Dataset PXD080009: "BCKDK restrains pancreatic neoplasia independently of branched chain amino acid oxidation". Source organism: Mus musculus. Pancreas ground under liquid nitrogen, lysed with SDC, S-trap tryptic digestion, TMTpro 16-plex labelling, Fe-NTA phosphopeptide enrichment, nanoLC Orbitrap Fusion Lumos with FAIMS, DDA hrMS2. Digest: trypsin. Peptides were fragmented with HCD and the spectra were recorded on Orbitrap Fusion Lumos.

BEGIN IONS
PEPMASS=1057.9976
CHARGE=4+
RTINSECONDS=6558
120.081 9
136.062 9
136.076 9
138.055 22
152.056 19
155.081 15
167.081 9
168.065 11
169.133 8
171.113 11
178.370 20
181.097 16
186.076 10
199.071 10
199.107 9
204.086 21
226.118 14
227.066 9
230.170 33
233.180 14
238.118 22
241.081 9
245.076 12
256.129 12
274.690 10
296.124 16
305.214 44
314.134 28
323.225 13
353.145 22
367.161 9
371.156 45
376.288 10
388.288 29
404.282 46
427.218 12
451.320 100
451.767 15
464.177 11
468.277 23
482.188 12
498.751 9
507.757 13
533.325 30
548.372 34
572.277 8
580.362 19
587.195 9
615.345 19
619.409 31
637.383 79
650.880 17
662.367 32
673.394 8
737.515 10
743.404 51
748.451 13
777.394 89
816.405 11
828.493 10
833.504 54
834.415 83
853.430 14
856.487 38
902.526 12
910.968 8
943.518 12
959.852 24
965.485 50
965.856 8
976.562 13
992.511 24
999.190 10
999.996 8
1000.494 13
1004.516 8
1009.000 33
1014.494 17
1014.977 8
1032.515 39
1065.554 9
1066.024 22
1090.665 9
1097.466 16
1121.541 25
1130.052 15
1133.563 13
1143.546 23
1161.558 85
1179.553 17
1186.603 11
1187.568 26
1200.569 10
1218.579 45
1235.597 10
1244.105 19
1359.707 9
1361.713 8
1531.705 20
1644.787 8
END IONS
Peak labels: 155.081 internal-GP, 171.113 internal-PT-28, 181.097 internal-PT-18, 199.107 internal-PT, 226.118 internal-PQ, 227.066 internal-ED-18, 238.118 internal-GPT-18, 245.076 internal-ED, 256.129 internal-GPT, 296.124 internal-PTD-18, 305.214 whole tag, 314.134 internal-PTD, 371.156 internal-DGPT, 376.288 a1, 404.282 b1, 427.218 internal-PTDI, 451.320 y1, 451.767 y6-98(2+), 533.325 b2, 580.362 y2, 637.383 y3, 650.880 y9-98(2+), 662.367 b3, 777.394 b4, 816.405 b5-18, 833.504 y5, 834.415 b5, 902.526 y6-98, 965.485 y14-98(2+), 1000.494 y6, 1004.516 a7, 1009.000 y15-98(2+), 1032.515 b7, 1066.024 y16-98(2+), 1130.052 y17-98(2+), 1133.563 a8, 1143.546 b8-18, 1161.558 b8, 1187.568 y18-98(2+), 1200.569 b9-18, 1218.579 b9, 1244.105 y19-98(2+), 1531.705 b12, 1644.787 b13
Sequence: (+304.21)-VEEDGPTEGPTDILDQNSPQC(+57.02)EDREIS(+79.97)PVGEK(+304.21) [near certain]
Modified residues: a TMTpro tag on the N-terminus, carbamidomethylation on C21, phosphorylation on S27 and a TMTpro tag on K32
Theoretical neutral mass: 4227.9652 Da
Bond coverage: 15 of 31
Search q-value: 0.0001
From protein: Leucine-rich repeat flightless-interacting protein 1 (Lrrfip1, Q3UZ39)
Location: 632-663
Taxon: Mus musculus
Order taken from the database: P6-T7, P10-D12, L14-I26, P28-V29